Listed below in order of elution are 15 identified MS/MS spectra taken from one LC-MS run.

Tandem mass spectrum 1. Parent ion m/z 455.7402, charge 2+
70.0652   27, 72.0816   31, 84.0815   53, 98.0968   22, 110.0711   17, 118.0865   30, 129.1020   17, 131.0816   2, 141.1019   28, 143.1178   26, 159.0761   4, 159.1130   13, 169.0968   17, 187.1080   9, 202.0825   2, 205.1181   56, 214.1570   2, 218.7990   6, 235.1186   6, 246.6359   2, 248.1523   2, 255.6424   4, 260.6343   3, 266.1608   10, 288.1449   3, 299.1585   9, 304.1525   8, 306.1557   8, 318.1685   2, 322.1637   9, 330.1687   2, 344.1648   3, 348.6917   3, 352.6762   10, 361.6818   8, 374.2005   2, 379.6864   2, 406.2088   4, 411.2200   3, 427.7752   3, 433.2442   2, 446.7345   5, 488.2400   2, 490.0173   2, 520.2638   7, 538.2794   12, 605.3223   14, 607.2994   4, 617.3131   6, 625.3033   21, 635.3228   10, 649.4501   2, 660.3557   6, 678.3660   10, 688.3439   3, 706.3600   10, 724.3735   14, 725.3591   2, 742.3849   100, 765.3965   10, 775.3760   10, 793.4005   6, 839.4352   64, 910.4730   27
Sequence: APHKNSASV
Estimated probability: 0.99
PTMs: none
Theoretical neutral mass: 909.4668 Da
Backbone bonds with an ion: 6 of 8
Peaks accounted for: y7 = 742.3849, y8 = 839.4352, y2 = 205.1181, Imm-K-NH3 = 84.0815, Imm-V = 72.0816, y1 = 118.0865, a2 = 141.1019, precursor = 910.4730, Imm-P = 70.0652, b2 = 169.0968, Imm-H = 110.0711, y7-H2O = 724.3735, y6 = 605.3223, int(HK) = 266.1608, b6 = 635.3228, a7 = 678.3660, a8 = 765.3965, b8-H2O = 775.3760, b7 = 706.3600, y2-H2O = 187.1080, b3 = 306.1557, b6-H2O = 617.3131, b8 = 793.4005, int(PH) = 235.1186, precursor-H2O++ = 446.7345, int(SA) = 159.0761, y8-H2O++ = 411.2200, b7-H2O = 688.3439, b3-H2O = 288.1449, int(SA-CO) = 131.0816, y7-NH3 = 725.3591, b6++ = 318.1685, int(NS) = 202.0825

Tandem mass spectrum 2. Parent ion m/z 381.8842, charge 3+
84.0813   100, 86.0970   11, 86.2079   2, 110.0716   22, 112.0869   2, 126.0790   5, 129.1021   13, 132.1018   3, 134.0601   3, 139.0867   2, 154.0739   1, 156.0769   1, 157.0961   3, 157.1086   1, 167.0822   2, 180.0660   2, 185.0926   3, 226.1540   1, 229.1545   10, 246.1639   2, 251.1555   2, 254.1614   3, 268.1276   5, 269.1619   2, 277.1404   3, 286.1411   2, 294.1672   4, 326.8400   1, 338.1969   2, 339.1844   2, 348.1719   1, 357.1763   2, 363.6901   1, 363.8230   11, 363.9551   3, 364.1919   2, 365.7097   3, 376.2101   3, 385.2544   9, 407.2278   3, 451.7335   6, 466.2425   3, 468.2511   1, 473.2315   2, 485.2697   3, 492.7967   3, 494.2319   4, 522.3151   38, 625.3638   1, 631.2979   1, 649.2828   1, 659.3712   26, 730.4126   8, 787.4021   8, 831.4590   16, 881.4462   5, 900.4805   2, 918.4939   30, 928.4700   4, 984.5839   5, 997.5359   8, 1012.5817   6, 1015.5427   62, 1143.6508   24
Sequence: KPSTAHHRPL
Estimated probability: 0.99
PTMs: none
Theoretical neutral mass: 1142.6309 Da
Backbone bonds with an ion: 9 of 9
Peaks accounted for: Imm-K-NH3 = 84.0813, y9 = 1015.5427, y4 = 522.3151, y8 = 918.4939, y5 = 659.3712, Imm-H = 110.0716, y7 = 831.4590, Imm-L/I = 86.0970, y2 = 229.1545, y3 = 385.2544, y9-H2O = 997.5359, y6 = 730.4126, int(PST-H2O) = 268.1276, int(PSTAH) = 494.2319, int(HR) = 294.1672, b3++ = 157.0961, precursor-NH3+++ = 376.2101, y6++ = 365.7097, int(PS) = 185.0926, y7-H2O++ = 407.2278, y1 = 132.1018, b5 = 485.2697, int(RP) = 254.1614, int(PS-H2O) = 167.0822, y8-H2O = 900.4805, int(PST) = 286.1411, Imm-R-NH3 = 112.0869, int(PSTA) = 357.1763, y9+++ = 339.1844, int(PSTAHH) = 631.2979, b2 = 226.1540, b5-NH3 = 468.2511

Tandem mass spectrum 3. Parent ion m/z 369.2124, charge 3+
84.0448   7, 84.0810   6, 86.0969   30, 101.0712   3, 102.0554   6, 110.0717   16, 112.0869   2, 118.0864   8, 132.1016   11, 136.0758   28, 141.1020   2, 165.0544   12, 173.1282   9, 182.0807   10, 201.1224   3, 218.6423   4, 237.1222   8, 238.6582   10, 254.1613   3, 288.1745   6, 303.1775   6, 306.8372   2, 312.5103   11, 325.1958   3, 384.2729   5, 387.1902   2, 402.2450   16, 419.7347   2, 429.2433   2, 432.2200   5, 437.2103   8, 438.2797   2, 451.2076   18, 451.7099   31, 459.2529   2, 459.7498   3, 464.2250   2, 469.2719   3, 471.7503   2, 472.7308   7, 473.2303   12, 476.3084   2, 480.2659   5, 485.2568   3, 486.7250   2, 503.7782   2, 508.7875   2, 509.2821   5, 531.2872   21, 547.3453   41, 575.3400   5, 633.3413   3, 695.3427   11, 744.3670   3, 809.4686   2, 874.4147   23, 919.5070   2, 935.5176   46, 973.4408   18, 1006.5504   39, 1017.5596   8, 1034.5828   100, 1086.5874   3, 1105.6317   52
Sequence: APRLHEQRV
Estimated probability: 0.99
PTMs: none
Theoretical neutral mass: 1104.6152 Da
Backbone bonds with an ion: 7 of 8
Peaks accounted for: y8 = 1034.5828, a5 = 547.3453, Imm-L/I = 86.0969, y4 = 531.2872, y3 = 402.2450, Imm-H = 110.0717, y8-NH3 = 1017.5596, y1 = 118.0864, Imm-E-H2O = 84.0448, Imm-E = 102.0554, b5++ = 288.1745, y8-NH3++ = 509.2821, b5 = 575.3400, b3 = 325.1958, y7++ = 469.2719, Imm-Q = 101.0712, int(PRLHE) = 633.3413, y7-H2O = 919.5070, b4 = 438.2797, y8-H2O++ = 508.7875, a2 = 141.1020, Imm-R-NH3 = 112.0869

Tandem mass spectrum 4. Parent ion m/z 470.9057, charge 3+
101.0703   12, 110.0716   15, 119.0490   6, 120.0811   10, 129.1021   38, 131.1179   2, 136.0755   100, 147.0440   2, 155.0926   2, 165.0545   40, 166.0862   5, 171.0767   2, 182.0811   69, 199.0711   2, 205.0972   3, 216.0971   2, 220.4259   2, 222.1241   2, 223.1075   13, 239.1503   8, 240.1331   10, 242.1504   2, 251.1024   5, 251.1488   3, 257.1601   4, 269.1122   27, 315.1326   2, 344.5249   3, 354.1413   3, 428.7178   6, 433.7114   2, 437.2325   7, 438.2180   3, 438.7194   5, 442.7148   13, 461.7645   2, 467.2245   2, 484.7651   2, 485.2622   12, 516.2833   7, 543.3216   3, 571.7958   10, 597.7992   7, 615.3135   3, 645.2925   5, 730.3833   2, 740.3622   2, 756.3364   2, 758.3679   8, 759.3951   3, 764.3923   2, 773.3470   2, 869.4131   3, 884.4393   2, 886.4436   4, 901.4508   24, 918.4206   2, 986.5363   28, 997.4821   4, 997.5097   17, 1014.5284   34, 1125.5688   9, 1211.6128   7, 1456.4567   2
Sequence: KQKYTDHLQSY
Estimated probability: 0.99
PTMs: none
Theoretical neutral mass: 1409.6939 Da
Backbone bonds with an ion: 6 of 10
Peaks accounted for: Imm-Y = 136.0755, y1 = 182.0811, b8 = 1014.5284, a8 = 986.5363, y2 = 269.1122, b7 = 901.4508, b8-NH3 = 997.5097, Imm-H = 110.0716, b7-NH3++ = 442.7148, Imm-Q = 101.0703, b9++ = 571.7958, b2-H2O++ = 120.0811, b2-NH3 = 240.1331, b9-NH3 = 1125.5688, b2-H2O = 239.1503, b10-H2O = 1211.6128, y2-H2O = 251.1024, b2 = 257.1601, b10++ = 615.3135, int(TDH) = 354.1413, int(HL) = 251.1488, int(TDHL) = 467.2245, int(LQ) = 242.1504, int(QS) = 216.0971, b6 = 764.3923

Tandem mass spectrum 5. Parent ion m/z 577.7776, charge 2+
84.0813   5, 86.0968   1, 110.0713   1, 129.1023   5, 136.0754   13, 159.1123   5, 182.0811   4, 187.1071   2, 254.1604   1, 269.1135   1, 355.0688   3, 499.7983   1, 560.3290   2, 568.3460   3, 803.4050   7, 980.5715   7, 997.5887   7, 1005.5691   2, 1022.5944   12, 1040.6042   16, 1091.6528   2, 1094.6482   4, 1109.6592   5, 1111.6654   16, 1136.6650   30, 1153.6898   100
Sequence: KLQHYTDSY
Estimated probability: 0.90
PTMs: none
Theoretical neutral mass: 1153.5404 Da
Backbone bonds with an ion: 3 of 8
Peaks accounted for: Imm-Y = 136.0754, Imm-K-NH3 = 84.0813, y1 = 182.0811, Imm-L/I = 86.0968, Imm-H = 110.0713, b4++ = 254.1604, y2 = 269.1135

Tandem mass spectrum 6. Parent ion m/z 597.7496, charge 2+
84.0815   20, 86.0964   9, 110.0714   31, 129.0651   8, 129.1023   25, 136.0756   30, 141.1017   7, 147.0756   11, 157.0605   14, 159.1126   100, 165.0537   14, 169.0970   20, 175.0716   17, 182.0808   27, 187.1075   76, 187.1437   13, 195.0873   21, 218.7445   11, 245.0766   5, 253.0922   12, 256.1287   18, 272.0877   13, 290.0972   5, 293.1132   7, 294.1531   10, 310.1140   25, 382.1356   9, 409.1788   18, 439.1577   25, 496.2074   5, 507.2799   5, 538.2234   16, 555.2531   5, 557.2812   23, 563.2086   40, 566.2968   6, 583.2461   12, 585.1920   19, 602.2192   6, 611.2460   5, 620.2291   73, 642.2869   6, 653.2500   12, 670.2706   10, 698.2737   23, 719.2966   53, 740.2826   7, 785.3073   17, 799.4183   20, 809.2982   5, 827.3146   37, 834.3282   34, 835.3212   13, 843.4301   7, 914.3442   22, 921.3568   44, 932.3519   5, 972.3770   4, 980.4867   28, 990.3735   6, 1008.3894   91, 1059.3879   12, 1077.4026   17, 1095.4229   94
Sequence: VSSSDVGHDEY
Estimated probability: 0.99
PTMs: none
Theoretical neutral mass: 1193.4837 Da
Backbone bonds with an ion: 8 of 10
Peaks accounted for: a2 = 159.1126, y10 = 1095.4229, y9 = 1008.3894, b2 = 187.1075, y5 = 620.2291, y6 = 719.2966, y8 = 921.3568, y4 = 563.2086, y7 = 834.3282, Imm-H = 110.0714, Imm-Y = 136.0756, y1 = 182.0808, int(GHDE) = 439.1577, int(GHD) = 310.1140, int(GH) = 195.0873, b2-H2O = 169.0970, b3-H2O = 256.1287, y10-H2O = 1077.4026, int(SS) = 175.0716, int(SS-H2O) = 157.0605, int(SSD-H2O) = 272.0877, int(HD) = 253.0922, int(SS-CO) = 147.0756, int(VGH) = 294.1531, int(HDE) = 382.1356, y2-H2O = 293.1132, y9-H2O = 990.3735, y5-H2O = 602.2192, int(DE) = 245.0766, int(SSD) = 290.0972

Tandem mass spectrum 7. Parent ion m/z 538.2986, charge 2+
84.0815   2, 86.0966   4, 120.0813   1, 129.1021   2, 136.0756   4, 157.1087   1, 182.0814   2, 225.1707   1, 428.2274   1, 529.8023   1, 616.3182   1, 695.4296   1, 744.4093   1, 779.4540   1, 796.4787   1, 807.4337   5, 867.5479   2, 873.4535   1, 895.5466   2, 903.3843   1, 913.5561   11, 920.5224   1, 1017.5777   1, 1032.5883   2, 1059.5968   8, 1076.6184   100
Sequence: RQFPSKEAL
Estimated probability: 0.90
PTMs: none
Theoretical neutral mass: 1074.5822 Da
Backbone bonds with an ion: 3 of 8
Peaks accounted for: Imm-L/I = 86.0966, Imm-K-NH3 = 84.0815, b5 = 616.3182, Imm-F = 120.0813, b7-H2O++ = 428.2274, b6 = 744.4093, b7 = 873.4535

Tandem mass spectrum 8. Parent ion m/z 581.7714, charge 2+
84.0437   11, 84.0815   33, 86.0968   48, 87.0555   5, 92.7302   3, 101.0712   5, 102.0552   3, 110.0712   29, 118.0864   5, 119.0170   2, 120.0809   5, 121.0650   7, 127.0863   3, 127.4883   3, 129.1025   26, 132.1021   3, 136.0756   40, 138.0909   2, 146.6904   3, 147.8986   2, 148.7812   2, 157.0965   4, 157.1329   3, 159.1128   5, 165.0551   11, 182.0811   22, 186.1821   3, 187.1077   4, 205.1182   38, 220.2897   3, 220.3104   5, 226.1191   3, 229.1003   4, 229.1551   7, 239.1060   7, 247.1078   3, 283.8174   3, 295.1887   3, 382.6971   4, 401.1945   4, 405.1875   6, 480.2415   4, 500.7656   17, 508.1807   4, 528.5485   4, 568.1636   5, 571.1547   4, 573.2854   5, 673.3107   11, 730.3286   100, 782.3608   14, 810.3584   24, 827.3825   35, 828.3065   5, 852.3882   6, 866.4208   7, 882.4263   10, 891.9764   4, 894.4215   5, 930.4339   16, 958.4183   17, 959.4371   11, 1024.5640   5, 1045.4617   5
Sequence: M[Oxidation]PRTGNGPMSV
Estimated probability: 0.99
PTMs: oxidation on M1
Theoretical neutral mass: 1161.5271 Da
Backbone bonds with an ion: 6 of 10
Peaks accounted for: b7 = 730.3286, y2 = 205.1182, b8 = 827.3825, b8-NH3 = 810.3584, b9 = 958.4183, a9 = 930.4339, b6 = 673.3107, b8-H2O++ = 405.1875, Imm-N = 87.0555, b9-CH4SO = 894.4215, y1 = 118.0864, b10 = 1045.4617, y2-H2O = 187.1077, b3 = 401.1945

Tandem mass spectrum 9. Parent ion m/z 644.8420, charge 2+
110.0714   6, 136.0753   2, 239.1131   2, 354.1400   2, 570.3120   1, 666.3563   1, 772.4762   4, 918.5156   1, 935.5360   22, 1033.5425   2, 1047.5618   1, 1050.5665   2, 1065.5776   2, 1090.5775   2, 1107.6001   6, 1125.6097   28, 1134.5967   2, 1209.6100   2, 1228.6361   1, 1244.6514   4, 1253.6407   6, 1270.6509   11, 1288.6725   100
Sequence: HTDIRSQLRY
Estimated probability: 0.90
PTMs: none
Theoretical neutral mass: 1287.6684 Da
Backbone bonds with an ion: 4 of 9
Peaks accounted for: precursor = 1288.6725, y7 = 935.5360, Imm-H = 110.0714, b9 = 1107.6001, b9-NH3 = 1090.5775, y9-NH3 = 1134.5967, y8-NH3 = 1033.5425, Imm-Y = 136.0753, y8 = 1050.5665, b2 = 239.1131, b3 = 354.1400, y5 = 666.3563, y7-NH3 = 918.5156

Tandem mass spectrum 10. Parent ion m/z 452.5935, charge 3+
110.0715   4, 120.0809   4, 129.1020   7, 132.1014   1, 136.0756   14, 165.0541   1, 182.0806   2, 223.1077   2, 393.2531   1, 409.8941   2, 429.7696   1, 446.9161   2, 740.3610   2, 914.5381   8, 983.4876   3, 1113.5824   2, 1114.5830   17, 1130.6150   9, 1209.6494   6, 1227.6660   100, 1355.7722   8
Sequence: KPSEERVREII
Estimated probability: 0.99
PTMs: none
Theoretical neutral mass: 1354.7569 Da
Backbone bonds with an ion: 5 of 10
Peaks accounted for: y10 = 1227.6660, y9 = 1130.6150, y7 = 914.5381, y10-H2O = 1209.6494, precursor-NH3+++ = 446.9161, y9-NH3 = 1113.5824, y10+++ = 409.8941, y1 = 132.1014, y6++ = 393.2531

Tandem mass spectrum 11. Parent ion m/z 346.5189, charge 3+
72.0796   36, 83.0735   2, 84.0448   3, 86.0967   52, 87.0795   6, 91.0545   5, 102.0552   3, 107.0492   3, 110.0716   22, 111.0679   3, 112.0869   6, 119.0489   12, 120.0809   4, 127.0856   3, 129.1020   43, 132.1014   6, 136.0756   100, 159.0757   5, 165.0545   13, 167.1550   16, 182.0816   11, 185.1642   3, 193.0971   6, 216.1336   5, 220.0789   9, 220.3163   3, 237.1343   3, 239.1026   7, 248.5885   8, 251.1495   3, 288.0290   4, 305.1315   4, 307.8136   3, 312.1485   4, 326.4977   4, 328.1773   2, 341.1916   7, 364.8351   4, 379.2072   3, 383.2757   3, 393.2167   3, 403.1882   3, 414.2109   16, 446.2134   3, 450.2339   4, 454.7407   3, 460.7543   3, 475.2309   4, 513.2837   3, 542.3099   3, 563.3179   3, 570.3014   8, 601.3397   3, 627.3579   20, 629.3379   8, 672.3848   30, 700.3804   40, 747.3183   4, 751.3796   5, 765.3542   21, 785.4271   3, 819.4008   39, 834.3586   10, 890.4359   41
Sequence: ASKYLHVGY
Estimated probability: 0.99
PTMs: none
Theoretical neutral mass: 1036.5342 Da
Backbone bonds with an ion: 7 of 8
Peaks accounted for: Imm-Y = 136.0756, Imm-L/I = 86.0967, b6 = 700.3804, Imm-V = 72.0796, a6 = 672.3848, Imm-H = 110.0716, int(YLH) = 414.2109, y1 = 182.0816, y2 = 239.1026, int(SK) = 216.1336, y6 = 751.3796, b2 = 159.0757, b4 = 450.2339, y4 = 475.2309, b5 = 563.3179, int(HV) = 237.1343, int(LH) = 251.1495, int(KYLH) = 542.3099, int(YLHV) = 513.2837

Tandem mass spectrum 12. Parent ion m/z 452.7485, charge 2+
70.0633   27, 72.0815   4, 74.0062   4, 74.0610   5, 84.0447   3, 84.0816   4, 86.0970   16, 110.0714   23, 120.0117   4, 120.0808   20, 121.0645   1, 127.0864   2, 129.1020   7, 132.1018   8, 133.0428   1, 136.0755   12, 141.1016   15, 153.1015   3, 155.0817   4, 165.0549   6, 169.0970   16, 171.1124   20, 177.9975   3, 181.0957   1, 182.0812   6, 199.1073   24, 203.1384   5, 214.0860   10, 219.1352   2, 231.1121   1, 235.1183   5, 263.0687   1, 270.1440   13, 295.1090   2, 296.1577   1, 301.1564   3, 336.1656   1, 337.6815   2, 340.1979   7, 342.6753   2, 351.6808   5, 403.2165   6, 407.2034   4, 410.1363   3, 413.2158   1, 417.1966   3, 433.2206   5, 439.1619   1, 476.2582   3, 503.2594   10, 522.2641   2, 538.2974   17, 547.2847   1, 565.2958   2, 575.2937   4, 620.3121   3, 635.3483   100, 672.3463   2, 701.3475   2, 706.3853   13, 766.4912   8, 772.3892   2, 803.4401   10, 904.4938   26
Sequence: TPAPPTHAL
Estimated probability: 0.99
PTMs: none
Theoretical neutral mass: 903.4814 Da
Backbone bonds with an ion: 7 of 8
Peaks accounted for: y6 = 635.3483, Imm-P = 70.0633, b2 = 199.1073, Imm-H = 110.0714, a2 = 171.1124, y5 = 538.2974, Imm-L/I = 86.0970, int(PA) = 169.0970, int(PA-CO) = 141.1016, y7 = 706.3853, b3 = 270.1440, y8 = 803.4401, y1 = 132.1018, y3 = 340.1979, a1 = 74.0610, b7++ = 351.6808, y2 = 203.1384, int(PPTH) = 433.2206, int(PTHA) = 407.2034, b7-H2O++ = 342.6753, b6 = 565.2958, int(PTH) = 336.1656, b6-H2O = 547.2847, int(PPT) = 296.1577, b2-H2O = 181.0957

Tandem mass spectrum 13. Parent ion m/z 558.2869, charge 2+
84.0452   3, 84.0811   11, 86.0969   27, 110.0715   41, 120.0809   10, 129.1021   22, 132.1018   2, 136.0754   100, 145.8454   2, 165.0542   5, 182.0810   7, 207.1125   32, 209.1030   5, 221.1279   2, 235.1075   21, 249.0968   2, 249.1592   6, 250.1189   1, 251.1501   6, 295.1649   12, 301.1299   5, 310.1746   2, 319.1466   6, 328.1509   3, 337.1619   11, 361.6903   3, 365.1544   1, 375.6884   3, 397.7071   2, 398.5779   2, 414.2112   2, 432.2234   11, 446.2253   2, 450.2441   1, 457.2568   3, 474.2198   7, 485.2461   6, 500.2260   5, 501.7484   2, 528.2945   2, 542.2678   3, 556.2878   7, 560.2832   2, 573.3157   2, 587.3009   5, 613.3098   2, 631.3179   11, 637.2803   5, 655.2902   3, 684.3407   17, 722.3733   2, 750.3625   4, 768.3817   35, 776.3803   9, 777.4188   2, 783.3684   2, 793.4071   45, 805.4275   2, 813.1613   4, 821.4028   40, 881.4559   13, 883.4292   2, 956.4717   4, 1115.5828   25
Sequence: AYLHAQHYI
Estimated probability: 0.99
PTMs: none
Theoretical neutral mass: 1114.5560 Da
Backbone bonds with an ion: 7 of 8
Peaks accounted for: Imm-Y = 136.0754, a7 = 793.4071, Imm-H = 110.0715, b7 = 821.4028, y6 = 768.3817, a2 = 207.1125, Imm-L/I = 86.0969, b2 = 235.1075, b6 = 684.3407, y7 = 881.4559, y2 = 295.1649, y3 = 432.2234, y5 = 631.3179, int(HAQ) = 337.1619, int(HAQH) = 474.2198, b5 = 556.2878, b4 = 485.2461, int(LH) = 251.1501, int(HY) = 301.1299, int(AQHY) = 500.2260, int(HA) = 209.1030, a4 = 457.2568, y4-H2O = 542.2678, Imm-Q-NH3 = 84.0452, y4 = 560.2832, y1 = 132.1018, a5 = 528.2945, y3-H2O = 414.2112, int(LHAQ) = 450.2441

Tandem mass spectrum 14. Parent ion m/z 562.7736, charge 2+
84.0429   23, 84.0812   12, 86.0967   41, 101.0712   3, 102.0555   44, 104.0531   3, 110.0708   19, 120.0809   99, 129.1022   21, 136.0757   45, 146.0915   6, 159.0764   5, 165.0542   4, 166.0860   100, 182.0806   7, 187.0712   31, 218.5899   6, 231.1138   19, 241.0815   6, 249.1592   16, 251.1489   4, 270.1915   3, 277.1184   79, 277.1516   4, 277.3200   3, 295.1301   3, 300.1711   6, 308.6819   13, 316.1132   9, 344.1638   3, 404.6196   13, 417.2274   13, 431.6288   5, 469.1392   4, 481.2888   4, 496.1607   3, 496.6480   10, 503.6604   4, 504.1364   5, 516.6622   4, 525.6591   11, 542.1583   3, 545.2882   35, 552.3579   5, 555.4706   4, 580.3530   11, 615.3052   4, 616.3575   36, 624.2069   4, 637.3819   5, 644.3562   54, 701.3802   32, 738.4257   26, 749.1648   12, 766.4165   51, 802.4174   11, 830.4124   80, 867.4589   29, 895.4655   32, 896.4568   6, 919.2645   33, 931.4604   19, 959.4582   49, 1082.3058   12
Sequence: RLM[Oxidation]QVGEEF
Estimated probability: 0.99
PTMs: oxidation on M3
Theoretical neutral mass: 1123.5332 Da
Backbone bonds with an ion: 7 of 8
Peaks accounted for: y1 = 166.0860, Imm-F = 120.0809, b7 = 830.4124, y2-H2O = 277.1184, b5 = 644.3562, b7-CH4SO = 766.4165, b8 = 959.4582, Imm-E = 102.0555, Imm-L/I = 86.0967, a5 = 616.3575, b4 = 545.2882, b6 = 701.3802, b8-CH4SO = 895.4655, int(GE) = 187.0712, Imm-E-H2O = 84.0429, a8 = 931.4604, b3 = 417.2274, b5-CH4SO = 580.3530, a7 = 802.4174, int(GEE) = 316.1132, b6-CH4SO = 637.3819, int(GE-CO) = 159.0764, b4-CH4SO = 481.2888, y2 = 295.1301, Imm-M = 104.0531, b2 = 270.1915, Imm-Q = 101.0712

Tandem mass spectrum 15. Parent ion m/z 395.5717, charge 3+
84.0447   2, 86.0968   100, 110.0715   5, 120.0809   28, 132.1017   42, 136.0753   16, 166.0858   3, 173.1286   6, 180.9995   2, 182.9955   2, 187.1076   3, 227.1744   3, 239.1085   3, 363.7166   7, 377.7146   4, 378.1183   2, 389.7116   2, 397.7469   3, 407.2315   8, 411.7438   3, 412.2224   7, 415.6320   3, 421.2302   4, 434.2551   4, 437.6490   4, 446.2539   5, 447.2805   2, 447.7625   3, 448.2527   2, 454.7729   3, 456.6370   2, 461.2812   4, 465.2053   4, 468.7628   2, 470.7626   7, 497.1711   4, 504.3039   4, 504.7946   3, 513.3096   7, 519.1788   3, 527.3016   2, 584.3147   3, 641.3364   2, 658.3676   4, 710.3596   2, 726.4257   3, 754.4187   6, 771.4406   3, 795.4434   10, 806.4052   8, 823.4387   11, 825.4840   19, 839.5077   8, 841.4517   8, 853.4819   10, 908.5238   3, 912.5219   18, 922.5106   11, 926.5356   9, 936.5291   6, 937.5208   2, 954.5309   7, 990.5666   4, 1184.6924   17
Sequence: SPRKDGLVSLL
Estimated probability: 0.99
PTMs: none
Theoretical neutral mass: 1183.6925 Da
Backbone bonds with an ion: 6 of 10
Peaks accounted for: Imm-L/I = 86.0968, y1 = 132.1017, precursor = 1184.6924, b9-H2O = 922.5106, b8 = 853.4819, b9++ = 470.7626, b7 = 754.4187, b7++ = 377.7146, a7 = 726.4257, y2-H2O = 227.1744, b5 = 584.3147, b10++ = 527.3016, b6 = 641.3364

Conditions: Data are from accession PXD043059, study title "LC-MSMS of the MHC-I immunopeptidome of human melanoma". The sample is from Homo sapiens. Experimental condition: extract: MHC class I immunoprecipitated peptides. Protease digestion: not performed. Instrument: orbitrap.